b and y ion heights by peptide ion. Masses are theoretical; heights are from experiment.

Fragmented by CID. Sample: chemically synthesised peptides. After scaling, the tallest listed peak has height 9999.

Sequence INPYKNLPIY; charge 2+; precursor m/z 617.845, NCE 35
228.134 / 900 = b(2)
392.218 / 1200 = y(3)
470.766 / 1200 = b(8)^2
504.282 / 9999 = y(8)^2
527.308 / 2600 = b(9)^2
561.303 / 400 = y(9)^2
730.388 / 100 = b(6)
747.440 / 200 = y(6)
843.472 / 1600 = b(7)
910.503 / 200 = y(7)
1007.556 / 5200 = y(8)
1053.609 / 400 = b(9)

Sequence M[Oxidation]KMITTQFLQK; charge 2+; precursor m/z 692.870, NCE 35
275.171 / 441 = y(2)
276.138 / 2206 = b(2)
388.255 / 588 = y(3)
407.178 / 3823 = b(3)
489.785 / 294 = y(8)^2
499.246 / 294 = b(8)^2
520.262 / 3088 = b(4)
535.324 / 1617 = y(4)
555.788 / 294 = b(9)^2
619.352 / 1030 = y(10)^2
621.310 / 1177 = b(5)
663.382 / 1323 = y(5)
722.358 / 588 = b(6)
764.430 / 2793 = y(6)
850.416 / 882 = b(7)
865.478 / 9115 = y(7)
978.562 / 9999 = y(8)
997.485 / 735 = b(8)
1109.602 / 8529 = y(9)
1110.569 / 5292 = b(9)
1237.697 / 294 = y(10)
1238.627 / 1177 = b(10)

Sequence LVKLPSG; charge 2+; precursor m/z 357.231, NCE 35
213.160 / 3401 = b(2)
260.124 / 300 = y(3)
319.715 / 700 = b(6)^2
373.208 / 300 = y(4)
454.339 / 200 = b(4)
501.303 / 9999 = y(5)
551.392 / 100 = b(5)
600.372 / 1000 = y(6)
638.424 / 200 = b(6)

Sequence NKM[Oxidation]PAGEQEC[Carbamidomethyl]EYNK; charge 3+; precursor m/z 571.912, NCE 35
243.145 / 2400 = b(2)
244.120 / 800 = b(4)^2
261.156 / 1899 = y(2)
279.639 / 1400 = b(5)^2
308.150 / 400 = b(6)^2
357.150 / 1800 = y(5)^2
372.671 / 2600 = b(7)^2
390.181 / 4099 = b(3)
421.671 / 1000 = y(6)^2
424.219 / 3300 = y(3)
436.700 / 3899 = b(8)^2
485.700 / 4199 = y(7)^2
487.233 / 1000 = b(4)
501.221 / 5200 = b(9)^2
550.222 / 2500 = y(8)^2
553.262 / 5297 = y(4)
558.270 / 4099 = b(5)
578.732 / 600 = y(9)^2
581.237 / 700 = b(10)^2
614.251 / 500 = y(10)^2
615.292 / 1300 = b(6)
645.758 / 3701 = b(11)^2
662.777 / 6699 = y(11)^2
713.292 / 9999 = y(5)
727.290 / 6000 = b(12)^2
736.295 / 8700 = y(12)^2
744.334 / 4099 = b(7)
784.311 / 9501 = b(13)^2
800.343 / 1000 = y(13)^2
842.335 / 7499 = y(6)
872.393 / 1100 = b(8)
970.393 / 2600 = y(7)
1001.436 / 700 = b(9)
1099.436 / 100 = y(8)
1156.458 / 1300 = y(9)

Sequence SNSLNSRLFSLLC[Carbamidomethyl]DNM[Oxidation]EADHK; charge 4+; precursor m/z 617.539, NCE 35
202.082 / 500 = b(2)
284.172 / 100 = y(2)
289.114 / 200 = b(3)
373.661 / 100 = y(6)^2
416.838 / 100 = y(10)^3
430.682 / 500 = y(7)^2
436.733 / 200 = b(8)^2
454.532 / 200 = y(11)^3
470.236 / 200 = y(4)
483.543 / 200 = y(12)^3
488.195 / 300 = y(8)^2
510.267 / 400 = b(9)^2
516.241 / 100 = b(5)
532.566 / 300 = y(13)^3
553.783 / 200 = b(10)^2
568.211 / 1100 = y(9)^2
570.260 / 100 = y(14)^3
599.278 / 1600 = y(5)
603.273 / 500 = b(6)
624.753 / 500 = y(10)^2
651.305 / 900 = y(16)^3
666.867 / 200 = b(12)^2
681.295 / 800 = y(11)^2
689.319 / 1300 = y(17)^3
724.811 / 2700 = y(12)^2
727.014 / 2900 = y(18)^3
746.314 / 200 = y(6)
756.025 / 9999 = y(19)^3
759.374 / 200 = b(7)
794.039 / 200 = y(20)^3
798.345 / 1500 = y(13)^2
804.396 / 300 = b(14)^2
854.887 / 200 = y(14)^2
860.357 / 100 = y(7)
861.417 / 100 = b(15)^2
975.384 / 100 = y(8)

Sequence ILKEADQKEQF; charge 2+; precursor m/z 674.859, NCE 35
227.175 / 400 = b(2)
294.145 / 600 = y(2)
355.270 / 700 = b(3)
399.721 / 300 = b(7)^2
423.187 / 200 = y(3)
484.313 / 2600 = b(4)
497.727 / 600 = y(8)^2
528.290 / 700 = b(9)^2
551.282 / 1700 = y(4)
555.350 / 1600 = b(5)
561.775 / 9999 = y(9)^2
592.320 / 4299 = b(10)^2
618.317 / 2700 = y(10)^2
679.341 / 1100 = y(5)
794.368 / 1999 = y(6)
798.436 / 1200 = b(7)
865.405 / 3100 = y(7)
926.531 / 1500 = b(8)
994.448 / 3601 = y(8)
1055.573 / 1300 = b(9)
1122.543 / 1300 = y(9)
1183.632 / 100 = b(10)

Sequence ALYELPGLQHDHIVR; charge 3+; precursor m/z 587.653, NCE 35
185.128 / 200 = b(2)
348.192 / 200 = b(3)
477.234 / 500 = b(4)
509.283 / 400 = y(8)^2
524.330 / 600 = y(4)
537.794 / 400 = y(9)^2
639.357 / 200 = y(5)
642.862 / 1999 = y(11)^2
707.383 / 3000 = y(12)^2
776.416 / 300 = y(6)
788.915 / 9999 = y(13)^2

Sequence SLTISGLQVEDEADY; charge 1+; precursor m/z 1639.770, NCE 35
559.309 / 100 = b(6)
672.393 / 700 = b(7)
741.257 / 300 = y(6)
800.451 / 1300 = b(8)
840.326 / 1400 = y(7)
899.520 / 3601 = b(9)
968.384 / 2700 = y(8)
1028.562 / 1999 = b(10)
1081.468 / 700 = y(9)
1138.490 / 1500 = y(10)
1143.589 / 3100 = b(11)
1225.522 / 3798 = y(11)
1272.632 / 3701 = b(12)
1338.606 / 1400 = y(12)
1343.669 / 3999 = b(13)
1439.654 / 2300 = y(13)
1458.696 / 9999 = b(14)

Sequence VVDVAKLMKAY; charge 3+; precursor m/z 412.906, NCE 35
182.081 / 200 = y(1)
199.144 / 900 = b(2)
253.118 / 400 = y(2)
313.173 / 200 = y(5)^2
314.171 / 100 = b(3)
377.220 / 200 = y(6)^2
462.273 / 400 = y(8)^2
512.254 / 100 = y(4)
519.786 / 9999 = y(9)^2
569.320 / 1100 = y(10)^2
625.338 / 100 = y(5)

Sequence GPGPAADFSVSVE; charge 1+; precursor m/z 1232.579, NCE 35
380.193 / 804 = b(5)
433.229 / 460 = y(4)
451.230 / 1149 = b(6)
520.261 / 1149 = y(5)
566.257 / 4482 = b(7)
667.330 / 345 = y(6)
713.325 / 3562 = b(8)
782.357 / 2759 = y(7)
800.357 / 2298 = b(9)
853.394 / 804 = y(8)
899.426 / 9999 = b(10)
924.431 / 230 = y(9)
986.458 / 3562 = b(11)
1021.484 / 2184 = y(10)
1078.505 / 4597 = y(11)
1085.526 / 9770 = b(12)
1175.558 / 1265 = y(12)

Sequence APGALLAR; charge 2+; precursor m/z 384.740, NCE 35
169.097 / 800 = b(2)
175.119 / 200 = y(1)
226.119 / 500 = b(3)
246.156 / 500 = y(2)
297.156 / 1100 = b(4)
300.695 / 100 = y(6)^2
349.221 / 9999 = y(7)^2
359.240 / 1300 = y(3)
410.240 / 600 = b(5)
472.324 / 2099 = y(4)
523.324 / 300 = b(6)
543.361 / 400 = y(5)
594.361 / 100 = b(7)
600.383 / 3899 = y(6)
697.436 / 200 = y(7)

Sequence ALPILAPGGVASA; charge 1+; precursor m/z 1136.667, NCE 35
395.265 / 200 = b(4)
508.349 / 200 = b(5)
558.288 / 9999 = y(7)
579.386 / 1700 = b(6)
629.325 / 2500 = y(8)
676.439 / 300 = b(7)
733.461 / 300 = b(8)
742.409 / 1200 = y(9)
790.482 / 1600 = b(9)
889.551 / 6699 = b(10)
952.546 / 6801 = y(11)
960.588 / 4299 = b(11)
1047.620 / 3999 = b(12)

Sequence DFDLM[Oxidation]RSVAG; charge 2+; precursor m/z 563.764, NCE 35
245.143 / 100 = y(5)^2
246.145 / 200 = y(3)
263.103 / 400 = b(2)
333.177 / 100 = y(4)
375.202 / 100 = y(7)^2
378.130 / 700 = b(3)
397.679 / 200 = b(6)^2
432.716 / 800 = y(8)^2
441.195 / 500 = b(7)^2
489.278 / 1300 = y(5)
491.214 / 4599 = b(4)
506.250 / 400 = y(9)^2
526.247 / 9999 = b(9)^2
636.313 / 1000 = y(6)
638.249 / 400 = b(5)
749.397 / 600 = y(7)
794.350 / 600 = b(6)
864.424 / 1200 = y(8)
881.382 / 600 = b(7)
980.451 / 5698 = b(8)